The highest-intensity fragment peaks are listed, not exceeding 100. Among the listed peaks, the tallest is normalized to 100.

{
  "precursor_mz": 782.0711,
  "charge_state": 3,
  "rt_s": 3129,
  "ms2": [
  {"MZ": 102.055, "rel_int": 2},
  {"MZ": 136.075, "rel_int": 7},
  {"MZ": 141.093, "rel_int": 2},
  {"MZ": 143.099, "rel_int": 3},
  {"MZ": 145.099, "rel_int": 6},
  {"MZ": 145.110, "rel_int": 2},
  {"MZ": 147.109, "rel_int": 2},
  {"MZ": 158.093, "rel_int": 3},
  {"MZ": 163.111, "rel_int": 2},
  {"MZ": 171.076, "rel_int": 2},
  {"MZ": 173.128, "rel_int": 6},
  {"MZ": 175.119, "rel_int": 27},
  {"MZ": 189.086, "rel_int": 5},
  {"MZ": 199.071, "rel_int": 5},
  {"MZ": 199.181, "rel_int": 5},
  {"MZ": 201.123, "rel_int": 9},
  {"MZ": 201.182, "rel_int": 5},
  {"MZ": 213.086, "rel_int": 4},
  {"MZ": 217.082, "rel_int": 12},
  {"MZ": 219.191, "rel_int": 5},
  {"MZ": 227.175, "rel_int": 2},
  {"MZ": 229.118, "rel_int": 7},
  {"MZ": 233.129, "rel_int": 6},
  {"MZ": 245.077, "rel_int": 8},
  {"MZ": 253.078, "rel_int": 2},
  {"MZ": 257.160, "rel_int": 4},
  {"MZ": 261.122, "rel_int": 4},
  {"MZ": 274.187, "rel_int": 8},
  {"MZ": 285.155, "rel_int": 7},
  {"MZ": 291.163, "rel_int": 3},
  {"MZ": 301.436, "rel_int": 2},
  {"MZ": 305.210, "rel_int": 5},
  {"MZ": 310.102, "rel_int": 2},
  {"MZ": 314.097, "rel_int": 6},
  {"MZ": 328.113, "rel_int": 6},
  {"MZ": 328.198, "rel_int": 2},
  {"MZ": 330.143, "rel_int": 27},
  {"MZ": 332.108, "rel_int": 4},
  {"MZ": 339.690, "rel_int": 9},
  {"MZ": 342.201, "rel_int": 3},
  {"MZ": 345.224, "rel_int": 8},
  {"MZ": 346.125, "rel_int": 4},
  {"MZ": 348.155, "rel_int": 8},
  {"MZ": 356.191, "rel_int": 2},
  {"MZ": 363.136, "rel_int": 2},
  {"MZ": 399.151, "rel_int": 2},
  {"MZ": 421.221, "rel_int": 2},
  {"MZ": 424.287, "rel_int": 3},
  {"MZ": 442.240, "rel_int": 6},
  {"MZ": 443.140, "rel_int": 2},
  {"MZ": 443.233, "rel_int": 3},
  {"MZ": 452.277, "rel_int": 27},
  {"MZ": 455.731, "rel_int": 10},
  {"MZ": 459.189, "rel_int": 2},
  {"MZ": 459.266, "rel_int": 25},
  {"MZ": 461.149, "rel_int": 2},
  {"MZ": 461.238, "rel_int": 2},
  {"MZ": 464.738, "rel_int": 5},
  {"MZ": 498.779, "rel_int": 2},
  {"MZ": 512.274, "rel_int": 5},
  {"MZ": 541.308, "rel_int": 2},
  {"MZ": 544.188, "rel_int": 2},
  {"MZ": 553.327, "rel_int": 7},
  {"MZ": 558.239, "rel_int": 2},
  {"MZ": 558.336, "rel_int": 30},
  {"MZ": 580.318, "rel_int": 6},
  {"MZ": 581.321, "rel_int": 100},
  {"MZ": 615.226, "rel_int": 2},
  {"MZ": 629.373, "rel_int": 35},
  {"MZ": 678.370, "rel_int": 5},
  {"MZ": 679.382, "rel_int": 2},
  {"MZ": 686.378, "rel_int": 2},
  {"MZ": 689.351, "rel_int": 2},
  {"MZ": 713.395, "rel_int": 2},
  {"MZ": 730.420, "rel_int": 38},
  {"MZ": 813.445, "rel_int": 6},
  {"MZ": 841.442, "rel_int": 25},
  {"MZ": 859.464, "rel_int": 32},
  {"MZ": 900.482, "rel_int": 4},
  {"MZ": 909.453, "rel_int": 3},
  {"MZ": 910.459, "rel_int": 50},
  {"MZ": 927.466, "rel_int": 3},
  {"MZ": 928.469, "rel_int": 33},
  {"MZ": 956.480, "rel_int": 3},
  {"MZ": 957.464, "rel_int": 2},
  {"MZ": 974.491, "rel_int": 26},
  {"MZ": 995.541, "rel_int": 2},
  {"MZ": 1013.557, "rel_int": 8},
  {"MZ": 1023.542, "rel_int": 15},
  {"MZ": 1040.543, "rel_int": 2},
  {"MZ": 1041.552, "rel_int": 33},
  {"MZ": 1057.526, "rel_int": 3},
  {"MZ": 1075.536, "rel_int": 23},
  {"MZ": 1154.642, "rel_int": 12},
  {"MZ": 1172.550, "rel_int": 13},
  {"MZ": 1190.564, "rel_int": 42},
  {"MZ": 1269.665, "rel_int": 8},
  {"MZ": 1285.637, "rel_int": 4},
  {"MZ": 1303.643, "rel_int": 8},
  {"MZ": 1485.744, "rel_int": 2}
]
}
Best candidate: (itraq8)-FEPYSLIDTDETAVNAVR
ID confidence: 99%
PTMs: an iTRAQ 8-plex tag on the N-terminus; Formula: C97[13C]7H162N25[15N]O35; Monoisotopic mass: 2343.1901 Da; Mass error: +0.6 ppm; Precursor neutral mass: 2343.191 Da
Identified fragments: 102.055 immonium E | 136.075 immonium Y | 158.093 y1-17 | 173.128 int SL-28 | 175.119 y1 | 189.086 int DT-28 | 199.071 int DT-18 | 199.181 int LI-28 | 201.123 int SL | 217.082 int DT | 227.175 int LI | 229.118 int ID | 233.129 int PY-28 | 245.077 int DE | 257.160 y2-17 | 261.122 int PY | 274.187 y2 | 285.155 int AVN | 305.210 whole tag | 314.097 int DTD-18 | 328.113 int TDE-18 | 328.198 y3-17 | 330.143 int PYS-18 | 332.108 int DTD | 342.201 int LID | 345.224 y3 | 346.125 int TDE | 348.155 int PYS | 356.191 int AVNA | 424.287 a1 | 442.240 y4-17 | 452.277 b1 | 459.266 y4 | 461.149 int DTDE | 461.238 int PYSL | 541.308 y5-17 | 553.327 a2 | 558.336 y5 | 581.321 b2 | 629.373 y6 | 678.370 b3 | 689.351 int PYSLID | 713.395 y7-17 | 730.420 y7 | 813.445 a4 | 841.442 b4 | 859.464 y8 | 900.482 a5 | 910.459 b5-18 | 928.469 b5 | 956.480 y9-18 | 957.464 y9-17 | 974.491 y9 | 1013.557 a6 | 1023.542 b6-18 | 1041.552 b6 | 1057.526 y10-18 | 1075.536 y10 | 1154.642 b7 | 1172.550 y11-18 | 1190.564 y11 | 1269.665 b8 | 1285.637 y12-18 | 1303.643 y12 | 1485.744 b10

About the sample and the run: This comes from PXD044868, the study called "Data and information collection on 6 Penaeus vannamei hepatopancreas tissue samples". Derived from Penaeus vannamei. Conditions of this sample: material: hepatopancreas; treatment: white spot syndrome virus infection; time: 12 h post infection. Digestion was done with trypsin. Run on Q Exactive HF.